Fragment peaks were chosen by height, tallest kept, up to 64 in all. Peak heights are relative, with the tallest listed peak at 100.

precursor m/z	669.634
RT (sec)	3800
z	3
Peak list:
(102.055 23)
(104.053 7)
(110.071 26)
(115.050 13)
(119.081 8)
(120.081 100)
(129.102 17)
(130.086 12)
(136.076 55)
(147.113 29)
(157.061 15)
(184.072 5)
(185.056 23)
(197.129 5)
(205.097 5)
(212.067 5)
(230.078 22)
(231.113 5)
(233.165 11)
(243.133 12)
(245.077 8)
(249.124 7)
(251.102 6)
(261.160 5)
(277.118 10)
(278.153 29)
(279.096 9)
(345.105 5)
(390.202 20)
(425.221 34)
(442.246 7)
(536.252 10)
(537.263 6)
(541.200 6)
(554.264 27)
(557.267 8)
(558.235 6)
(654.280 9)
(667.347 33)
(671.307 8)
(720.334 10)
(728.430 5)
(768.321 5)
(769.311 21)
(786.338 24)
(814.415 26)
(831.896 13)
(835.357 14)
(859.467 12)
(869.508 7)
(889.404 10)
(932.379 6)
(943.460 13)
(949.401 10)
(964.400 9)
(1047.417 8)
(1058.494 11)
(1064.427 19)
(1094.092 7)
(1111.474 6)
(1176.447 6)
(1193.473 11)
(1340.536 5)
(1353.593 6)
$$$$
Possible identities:
1) NN[Deamidated]DGRIDYDEFLEFMK: probable
2) N[Deamidated]NDGRIDYDEFLEFMK: outside chance
The site of the modification is ambiguous.
Modified residues: deamidation on N2; Molecular formula: C88H127N21O31S; Share of listed intensity explained: 77%; Cleavages seen: 12 of 15; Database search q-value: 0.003; Source protein: Troponin C, slow skeletal and cardiac muscles (Tnnc1, P19123)
Ions assigned (best match): 102.055 -> imm. E | 104.053 -> imm. M | 120.081 -> imm. F | 129.102 -> y1-H2O | 130.086 -> y1-NH3 | 136.076 -> imm. Y | 147.113 -> y1 | 212.067 -> b2-H2O | 230.078 -> b2 | 233.165 -> internal-FL-CO | 243.133 -> internal-LE | 245.077 -> internal-DE | 249.124 -> internal-EF-CO | 251.102 -> internal-DY-CO | 261.160 -> internal-FL | 277.118 -> internal-EF | 278.153 -> y2 | 279.096 -> internal-DY | 345.105 -> b3 | 390.202 -> internal-EFL | 425.221 -> y3 | 536.252 -> y4-H2O | 541.200 -> b5-NH3 | 554.264 -> y4 | 654.280 -> b6-NH3 | 667.347 -> y5 | 671.307 -> b6 | 768.321 -> b7-H2O | 769.311 -> b7-NH3 | 786.338 -> b7 | 814.415 -> y6 | 831.896 -> y13++ | 889.404 -> y14++ | 932.379 -> b8-NH3 | 943.460 -> y7 | 949.401 -> b8 | 1058.494 -> y8 | 1064.427 -> b9 | 1176.447 -> b10-NH3 | 1193.473 -> b10 | 1340.536 -> b11

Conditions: Species sampled: Mus musculus. Recorded for this sample: strain: PWK/PhJ; material: heart. Protease used: trypsin. These are HCD spectra acquired on Orbitrap Exploris 480.